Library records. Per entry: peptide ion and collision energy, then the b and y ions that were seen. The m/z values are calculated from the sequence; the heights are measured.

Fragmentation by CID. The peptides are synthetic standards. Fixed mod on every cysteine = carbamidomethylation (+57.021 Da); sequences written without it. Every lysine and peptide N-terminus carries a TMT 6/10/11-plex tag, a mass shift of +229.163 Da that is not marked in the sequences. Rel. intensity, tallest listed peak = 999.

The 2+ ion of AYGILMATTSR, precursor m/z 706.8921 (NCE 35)
262.151:20 <y2>
301.207:370 <b1>
363.199:40 <y3>
390.208:10 <y7^2+>
446.750:20 <y8^2+>
464.246:370 <y4>
475.260:50 <y9^2+>
521.292:310 <b3>
535.283:170 <y5>
556.792:20 <y10^2+>
634.376:589 <b4>
666.324:879 <y6>
747.460:679 <b5>
779.408:350 <y7>
878.501:430 <b6>
892.492:130 <y8>
949.514:999 <y9>
1050.586:190 <b8>
1112.577:669 <y10>
1151.633:30 <b9>
1238.665:70 <b10>

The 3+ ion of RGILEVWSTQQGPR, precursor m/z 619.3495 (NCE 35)
222.150:20 <b2^2+>
229.130:10 <y4^2+>
272.172:30 <y2>
278.692:20 <b3^2+>
329.193:120 <y3>
335.234:110 <b4^2+>
343.683:10 <y6^2+>
386.271:190 <b1>
387.199:20 <y7^2+>
399.755:999 <b5^2+>
443.293:20 <b2>
449.290:310 <b6^2+>
457.252:150 <y4>
480.238:40 <y8^2+>
529.773:40 <y9^2+>
542.329:330 <b7^2+>
556.377:40 <b3>
585.310:200 <y5>
585.845:180 <b8^2+>
594.294:20 <y10^2+>
636.369:70 <b9^2+>
650.836:10 <y11^2+>
669.461:80 <b4>
686.358:380 <y6>
700.398:100 <b10^2+>
735.889:20 <y13^2+>
764.428:250 <b11^2+>
773.390:929 <y7>
792.938:80 <b12^2+>
798.503:260 <b5>
841.465:80 <b13^2+>
897.572:310 <b6>
959.469:360 <y8>
1058.538:110 <y9>
1083.651:60 <b7>
1170.683:10 <b8>
1187.580:20 <y10>

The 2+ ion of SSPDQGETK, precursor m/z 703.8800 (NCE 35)
317.202:70 <b1>
376.276:160 <y1>
404.234:140 <b2>
477.323:220 <y2>
545.783:20 <y8^2+>
606.366:40 <y3>
616.314:999 <b4>
663.387:150 <y4>
744.373:60 <b5>
791.446:579 <y5>
801.394:40 <b6>
906.473:10 <y6>
930.437:150 <b7>
1003.526:380 <y7>
1031.484:30 <b8>
1090.558:180 <y8>